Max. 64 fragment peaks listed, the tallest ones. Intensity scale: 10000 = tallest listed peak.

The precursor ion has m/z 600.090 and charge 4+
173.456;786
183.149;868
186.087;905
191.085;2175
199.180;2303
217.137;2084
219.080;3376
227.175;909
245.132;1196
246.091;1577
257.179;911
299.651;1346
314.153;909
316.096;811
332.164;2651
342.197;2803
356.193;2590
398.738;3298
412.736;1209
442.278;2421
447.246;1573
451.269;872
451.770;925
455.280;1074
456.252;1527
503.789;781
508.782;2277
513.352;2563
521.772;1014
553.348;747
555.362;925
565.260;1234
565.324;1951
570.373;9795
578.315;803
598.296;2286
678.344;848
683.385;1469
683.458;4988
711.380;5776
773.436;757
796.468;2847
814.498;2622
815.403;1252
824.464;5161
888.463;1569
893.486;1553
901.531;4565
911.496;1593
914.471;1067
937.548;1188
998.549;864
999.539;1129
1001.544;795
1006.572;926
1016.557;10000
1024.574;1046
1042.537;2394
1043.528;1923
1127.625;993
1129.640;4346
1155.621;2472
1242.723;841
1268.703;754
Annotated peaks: 513.352 = y4, 257.179 = y4++, 570.373 = y5 +G, 683.458 = y6 +L, 814.498 = y7 +M, 901.531 = y8 +S, 451.269 = y8++, 1016.557 = y9 +N[Deamidated], 508.782 = y9++, 1129.640 = y10 +L, 565.324 = y10++, 1242.723 = y11 +L, 711.380 = b6, 356.193 = b6++, 824.464 = b7 +L, 412.736 = b7++, 937.548 = b8 +L, 1024.574 = b9 +S, 1155.621 = b10 +M, 578.315 = b10++, 1268.703 = b11 +L, 553.348 = y5-NH3, 998.549 = y9-H2O, 999.539 = y9-NH3, 1006.572 = b9-H2O, 503.789 = b9-H2O++, 183.149 = a2, 683.385 = a6, 796.468 = a7, 1127.625 = a10, 191.085 = SM-CO internal, 199.180 = LL-CO internal, 217.137 = ML-CO internal, 219.080 = SM internal, 227.175 = LL internal, 245.132 = ML internal, 314.153 = LSM-H2O internal, 332.164 = LSM internal, 598.296 = PSREQ internal, 451.770 = y8++ iso1
Peptide: LPSREQLLSMLLN[Deamidated]SMLGPIRK (99%)
Modifications: deamidation on N13 | Cleavages seen: 12 of 20 | From protein: Large ribosomal subunit protein uL10 (rplJ, Q8RHI4) | Species: Fusobacterium nucleatum | Neutral mass: 2396.331 Da | Stretches of unproven order: L1-Q6, P18-K21

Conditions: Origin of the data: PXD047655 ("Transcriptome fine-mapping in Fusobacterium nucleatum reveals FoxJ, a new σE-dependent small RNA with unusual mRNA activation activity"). Taxonomy: Fusobacterium nucleatum subsp. nucleatum ATCC 23726. Sample details: strain: ATCC 23726; material: cells; genome: NZ_CP028109.1. Enzymatic digestion was performed using trypsin. For these measurements the instrument was Orbitrap Fusion and fragmentation was done by HCD.